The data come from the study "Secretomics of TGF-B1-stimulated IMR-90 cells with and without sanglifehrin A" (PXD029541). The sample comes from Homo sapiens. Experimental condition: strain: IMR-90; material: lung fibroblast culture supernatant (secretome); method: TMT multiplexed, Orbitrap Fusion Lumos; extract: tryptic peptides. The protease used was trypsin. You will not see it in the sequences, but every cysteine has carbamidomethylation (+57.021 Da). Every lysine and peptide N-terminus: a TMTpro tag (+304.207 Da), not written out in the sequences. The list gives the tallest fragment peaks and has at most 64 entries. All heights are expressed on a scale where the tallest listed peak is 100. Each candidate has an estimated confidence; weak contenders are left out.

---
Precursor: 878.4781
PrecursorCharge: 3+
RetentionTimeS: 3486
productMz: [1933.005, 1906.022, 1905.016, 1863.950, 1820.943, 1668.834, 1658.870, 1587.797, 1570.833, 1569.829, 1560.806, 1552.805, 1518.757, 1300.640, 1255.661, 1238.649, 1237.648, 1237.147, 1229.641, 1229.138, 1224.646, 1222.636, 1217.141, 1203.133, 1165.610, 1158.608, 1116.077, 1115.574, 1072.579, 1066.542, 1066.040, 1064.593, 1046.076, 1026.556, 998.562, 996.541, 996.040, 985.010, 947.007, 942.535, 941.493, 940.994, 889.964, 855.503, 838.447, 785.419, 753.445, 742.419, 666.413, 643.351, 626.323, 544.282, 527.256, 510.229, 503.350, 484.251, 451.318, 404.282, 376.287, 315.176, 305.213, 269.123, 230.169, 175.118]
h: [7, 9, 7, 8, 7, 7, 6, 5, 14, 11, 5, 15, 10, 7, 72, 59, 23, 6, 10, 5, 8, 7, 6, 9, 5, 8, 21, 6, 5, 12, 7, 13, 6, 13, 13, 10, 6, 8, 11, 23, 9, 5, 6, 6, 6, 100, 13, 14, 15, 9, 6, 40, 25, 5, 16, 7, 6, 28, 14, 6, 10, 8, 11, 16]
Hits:
* VVYSPVDGTRPSESIVVPGNTR, probability 99%
Calculated mass: 2632.4145 Da | Mass error: -0.8 ppm | Intensity explained: 66% | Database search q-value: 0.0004 | Precursor neutral mass: 2632.412 Da | Order not fixed by the main ion series: P5-D7, G8-R10, S12-E13, P18-T21
Ions assigned:
* 175.118 = y(1)
* 269.123 = int PGN
* 305.213 = whole tag
* 315.176 = int GTR
* 376.287 = a(1)
* 404.282 = b(1)
* 503.350 = b(2)
* 527.256 = y(5)-17
* 544.282 = y(5)
* 626.323 = y(6)-17
* 643.351 = y(6)
* 666.413 = b(3)
* 742.419 = y(7)
* 753.445 = b(4)
* 785.419 = y(15)^2
* 855.503 = y(8)
* 889.964 = b(14)^2
* 940.994 = y(18)^2
* 941.493 = y(18)^2 13C
* 942.535 = y(9)
* 996.040 = b(16)^2
* 996.541 = b(16)^2 13C
* 1064.593 = b(7)
* 1066.040 = y(20)^2
* 1066.542 = y(20)^2 13C
* 1115.574 = y(21)^2
* 1158.608 = y(11)
* 1237.648 = y(12)-18
* 1255.661 = y(12)
* 1552.805 = y(15)-17
* 1569.829 = y(15)
* 1570.833 = y(15) 13C
* 1863.950 = y(18)-17